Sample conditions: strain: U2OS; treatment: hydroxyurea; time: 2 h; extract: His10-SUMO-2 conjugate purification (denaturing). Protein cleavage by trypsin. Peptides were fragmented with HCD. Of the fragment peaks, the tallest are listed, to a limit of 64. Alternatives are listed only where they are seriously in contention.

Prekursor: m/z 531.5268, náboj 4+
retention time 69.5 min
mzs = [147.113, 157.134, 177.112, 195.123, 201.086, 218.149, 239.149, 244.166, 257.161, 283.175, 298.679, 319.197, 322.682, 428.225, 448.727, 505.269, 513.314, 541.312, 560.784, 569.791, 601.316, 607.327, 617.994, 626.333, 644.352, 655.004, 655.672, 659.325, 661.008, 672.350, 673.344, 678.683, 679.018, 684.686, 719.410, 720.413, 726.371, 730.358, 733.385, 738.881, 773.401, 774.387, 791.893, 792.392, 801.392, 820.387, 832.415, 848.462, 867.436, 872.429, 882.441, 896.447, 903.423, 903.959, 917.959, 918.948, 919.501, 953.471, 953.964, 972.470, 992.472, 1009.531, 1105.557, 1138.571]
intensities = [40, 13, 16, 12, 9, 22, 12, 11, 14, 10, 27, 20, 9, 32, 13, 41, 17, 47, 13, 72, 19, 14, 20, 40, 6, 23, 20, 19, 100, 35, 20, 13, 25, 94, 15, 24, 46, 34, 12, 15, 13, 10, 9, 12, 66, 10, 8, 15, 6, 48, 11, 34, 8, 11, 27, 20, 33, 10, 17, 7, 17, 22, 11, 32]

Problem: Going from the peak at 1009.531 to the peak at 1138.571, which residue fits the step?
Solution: A gap of 129.040 fits glutamate (E), residue mass 129.043.

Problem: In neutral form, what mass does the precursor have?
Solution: The expression (m/z − 1.00728) × 4 evaluates to 2122.078 Da.

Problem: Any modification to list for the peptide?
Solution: Nope.

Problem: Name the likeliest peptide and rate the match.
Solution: AAERIMEAIELYREETAK
Confidence: secure, 99%

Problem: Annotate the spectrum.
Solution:
147.113,y1+
201.086,internal AE
218.149,y2+
319.197,y3+
428.225,b4+
448.727,y7++
505.269,y8++
513.314,a5+
541.312,b5+
560.784,y9-H2O++
569.791,y9++
617.994,y15+++
626.333,y10++
644.352,a6+
661.008,y16+++
672.350,b6+
684.686,y17+++
726.371,y12++
733.385,y6+
773.401,a7+
791.893,y13++
792.392,y13++ isotope
801.392,b7+
872.429,b8+
896.447,y7+
953.471,b16++
1009.531,y8+
1138.571,y9+